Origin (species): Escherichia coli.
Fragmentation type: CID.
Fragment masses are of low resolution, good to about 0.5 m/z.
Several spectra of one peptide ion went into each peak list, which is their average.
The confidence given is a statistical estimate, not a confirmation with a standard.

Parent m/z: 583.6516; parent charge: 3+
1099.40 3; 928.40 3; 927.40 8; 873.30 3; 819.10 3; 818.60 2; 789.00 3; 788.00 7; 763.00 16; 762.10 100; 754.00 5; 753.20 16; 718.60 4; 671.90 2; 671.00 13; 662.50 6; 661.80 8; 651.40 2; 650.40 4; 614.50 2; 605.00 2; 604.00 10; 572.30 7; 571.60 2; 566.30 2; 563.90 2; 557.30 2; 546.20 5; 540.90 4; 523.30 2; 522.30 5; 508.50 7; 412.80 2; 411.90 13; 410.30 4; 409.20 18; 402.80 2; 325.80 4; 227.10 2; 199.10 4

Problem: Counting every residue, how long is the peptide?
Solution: Residues: 15.

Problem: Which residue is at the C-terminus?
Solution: Arginine, i.e. R.

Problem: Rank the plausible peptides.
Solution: LISNDLRDGDKLPHR (secure)

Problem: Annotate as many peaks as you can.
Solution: a2 (199.10) | b2 (227.10) | y5++ (325.80) | y3 (409.20) | y7++ (411.90) | y13+++ (508.50) | y4 (522.30) | y4 isotope (523.30) | y14+++ (546.20) | y10++ (604.00) | b11++ (614.50) | y5 (650.40) | y5 isotope (651.40) | b12++ (671.00) | y12++ (718.60) | y13-H2O++ or y13-NH3++ (753.20) | y13++ (762.10) | b14++ (788.00) | y14++ (818.60) | b8 (927.40) | b8 isotope (928.40) | b10 (1099.40)

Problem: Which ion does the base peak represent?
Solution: m/z 762.10, ion y13++, the last 13 residues (SNDLRDGDKLPHR), charge 2+.

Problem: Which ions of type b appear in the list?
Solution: b2, b8, b10, b11, b12 and b14.

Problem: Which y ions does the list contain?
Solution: y3, y4, y5, y7, y10, y12, y13 and y14.